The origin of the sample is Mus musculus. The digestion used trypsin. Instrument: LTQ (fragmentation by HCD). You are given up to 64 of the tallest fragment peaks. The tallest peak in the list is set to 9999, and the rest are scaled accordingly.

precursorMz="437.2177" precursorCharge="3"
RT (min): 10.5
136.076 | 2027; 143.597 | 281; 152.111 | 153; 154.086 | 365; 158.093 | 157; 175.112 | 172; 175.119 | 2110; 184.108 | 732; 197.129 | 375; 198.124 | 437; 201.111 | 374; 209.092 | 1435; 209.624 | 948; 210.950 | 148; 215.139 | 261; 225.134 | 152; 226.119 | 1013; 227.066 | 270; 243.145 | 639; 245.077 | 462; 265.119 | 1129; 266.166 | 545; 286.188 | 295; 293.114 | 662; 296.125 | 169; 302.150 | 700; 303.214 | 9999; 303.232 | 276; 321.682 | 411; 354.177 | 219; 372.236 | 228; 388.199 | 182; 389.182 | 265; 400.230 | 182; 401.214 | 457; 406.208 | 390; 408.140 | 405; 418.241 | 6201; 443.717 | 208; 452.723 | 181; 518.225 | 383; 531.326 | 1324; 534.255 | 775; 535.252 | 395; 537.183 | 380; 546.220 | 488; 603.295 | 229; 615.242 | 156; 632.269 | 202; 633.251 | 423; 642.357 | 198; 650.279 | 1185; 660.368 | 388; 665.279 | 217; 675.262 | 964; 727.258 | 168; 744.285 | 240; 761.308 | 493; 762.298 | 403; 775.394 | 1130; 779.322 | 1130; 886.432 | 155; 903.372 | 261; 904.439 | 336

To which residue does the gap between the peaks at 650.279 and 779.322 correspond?
The step is 129.043; glutamate (E) has residue mass 129.043 and matches it.

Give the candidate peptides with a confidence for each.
{"NKYEDEIN(+0.98)KR": 0.99}

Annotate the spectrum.
y1	175.119
y2	303.214
y2^2+	152.111
y3	418.241
y3^2+	209.624
y4	531.326
y4^2+	266.166
y5	660.368
y6	775.394
y6^2+	388.199
y7	904.439
y7^2+	452.723
y7^3+	302.150
y8^2+	534.255
b2	243.145
b3	406.208
b4	535.252
b5	650.279
b6	779.322
y1-17	158.093
y2-17	286.188
y2-17^2+	143.597
y3-18	400.230
y3-17	401.214
y3-17^2+	201.111
y5-18	642.357
y5-18^2+	321.682
y7-18	886.432
y7-18^2+	443.717
b2-18	225.134
b2-17	226.119
b3-17	389.182
b4-17	518.225
b5-18	632.269
b5-17	633.251
b6-18	761.308
b6-17	762.298
internal-ED-18	227.066
internal-ED	245.077
internal-YE-28	265.119
internal-YE	293.114
internal-YED	408.140
internal-YEDE	537.183
immonium Y	136.076